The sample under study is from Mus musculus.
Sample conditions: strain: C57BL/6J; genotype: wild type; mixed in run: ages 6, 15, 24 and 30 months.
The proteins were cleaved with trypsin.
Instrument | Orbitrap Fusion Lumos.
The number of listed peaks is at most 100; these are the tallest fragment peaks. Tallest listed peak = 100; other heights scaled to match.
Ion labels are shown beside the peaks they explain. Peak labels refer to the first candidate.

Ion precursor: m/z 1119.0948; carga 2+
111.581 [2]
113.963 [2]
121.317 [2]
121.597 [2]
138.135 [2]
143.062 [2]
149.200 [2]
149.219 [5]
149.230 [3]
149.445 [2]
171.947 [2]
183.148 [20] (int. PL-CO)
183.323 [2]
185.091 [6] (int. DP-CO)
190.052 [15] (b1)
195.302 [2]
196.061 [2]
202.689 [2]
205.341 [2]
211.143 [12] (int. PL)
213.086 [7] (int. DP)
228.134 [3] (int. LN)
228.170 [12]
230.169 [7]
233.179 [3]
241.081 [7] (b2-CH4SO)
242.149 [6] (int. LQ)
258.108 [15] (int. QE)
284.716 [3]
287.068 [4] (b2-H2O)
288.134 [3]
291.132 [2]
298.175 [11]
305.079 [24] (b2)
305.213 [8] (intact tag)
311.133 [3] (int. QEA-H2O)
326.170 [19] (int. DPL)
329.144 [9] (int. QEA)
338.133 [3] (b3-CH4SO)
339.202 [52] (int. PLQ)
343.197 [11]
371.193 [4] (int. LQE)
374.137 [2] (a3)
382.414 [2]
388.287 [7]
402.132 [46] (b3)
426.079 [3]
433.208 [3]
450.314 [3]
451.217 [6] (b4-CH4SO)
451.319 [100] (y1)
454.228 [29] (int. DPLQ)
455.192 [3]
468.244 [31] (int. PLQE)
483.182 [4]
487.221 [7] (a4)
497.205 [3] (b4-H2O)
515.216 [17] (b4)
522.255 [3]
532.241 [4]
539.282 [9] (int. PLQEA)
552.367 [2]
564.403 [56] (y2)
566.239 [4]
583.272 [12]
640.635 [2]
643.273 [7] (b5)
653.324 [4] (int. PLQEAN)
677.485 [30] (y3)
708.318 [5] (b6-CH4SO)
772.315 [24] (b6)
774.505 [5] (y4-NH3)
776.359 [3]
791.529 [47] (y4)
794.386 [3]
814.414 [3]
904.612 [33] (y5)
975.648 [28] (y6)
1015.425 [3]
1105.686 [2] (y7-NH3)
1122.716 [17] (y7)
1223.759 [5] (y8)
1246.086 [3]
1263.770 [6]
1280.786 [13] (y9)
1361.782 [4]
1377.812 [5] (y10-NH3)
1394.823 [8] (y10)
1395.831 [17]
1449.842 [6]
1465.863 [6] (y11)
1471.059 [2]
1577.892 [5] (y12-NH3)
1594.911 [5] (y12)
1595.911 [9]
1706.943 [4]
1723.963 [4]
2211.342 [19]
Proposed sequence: (ac)-M(ox)DPLQEANGTFALNLLK(tmtpro) (0.99)
Formula: C93[13C]7H162N22[15N]2O31S
Monoisotopic mass: 2236.1734 Da
Mass error: +0.7 ppm
Backbone bonds with an ion: 16 of 16
Neutral mass: 2236.175 Da
Stretches of unproven order: none